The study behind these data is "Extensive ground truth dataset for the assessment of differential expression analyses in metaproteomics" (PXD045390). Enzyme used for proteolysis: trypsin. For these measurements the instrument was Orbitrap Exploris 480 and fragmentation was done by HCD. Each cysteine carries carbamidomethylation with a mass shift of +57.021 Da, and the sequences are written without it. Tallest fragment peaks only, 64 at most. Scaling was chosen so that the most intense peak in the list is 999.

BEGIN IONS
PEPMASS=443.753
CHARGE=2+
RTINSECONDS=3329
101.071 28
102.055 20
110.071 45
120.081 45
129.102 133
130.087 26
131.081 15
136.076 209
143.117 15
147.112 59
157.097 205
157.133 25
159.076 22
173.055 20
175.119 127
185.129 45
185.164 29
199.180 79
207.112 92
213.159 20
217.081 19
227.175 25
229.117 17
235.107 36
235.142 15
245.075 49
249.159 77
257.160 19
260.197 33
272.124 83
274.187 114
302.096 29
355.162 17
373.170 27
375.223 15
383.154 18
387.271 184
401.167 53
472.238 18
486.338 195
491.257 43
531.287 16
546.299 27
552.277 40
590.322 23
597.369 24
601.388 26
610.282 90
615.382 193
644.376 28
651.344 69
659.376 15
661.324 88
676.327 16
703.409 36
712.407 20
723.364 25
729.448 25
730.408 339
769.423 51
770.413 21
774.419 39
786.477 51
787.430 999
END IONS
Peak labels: 787.430 -> y7 | 730.408 -> y6 | 157.097 -> b2 | 486.338 -> y4 | 615.382 -> y5 | 387.271 -> y3 | 129.102 -> a2 | 175.119 -> y1 | 274.187 -> y2 | 272.124 -> b3 | 401.167 -> b4 | 769.423 -> y7-H2O | 245.075 -> int(DE) | 185.164 -> int(VL-CO) | 302.096 -> int(GDE) | 373.170 -> a4 | 597.369 -> y5-H2O | 213.159 -> int(VL) | 102.055 -> immonium E | 173.055 -> int(GD) | 217.081 -> int(DE-CO) | 257.160 -> y2-NH3 | 383.154 -> b4-H2O | 229.117 -> int(EV)
First choice: VGDEVLVR
Reliability: confident
Competing matches: none in contention
Mods: none; Molecular formula: C38H67N11O13; Calculated mass: 885.4920 Da; Intensity explained: 64%; Measured neutral mass: 885.491 Da; Order not fixed by the main ion series: none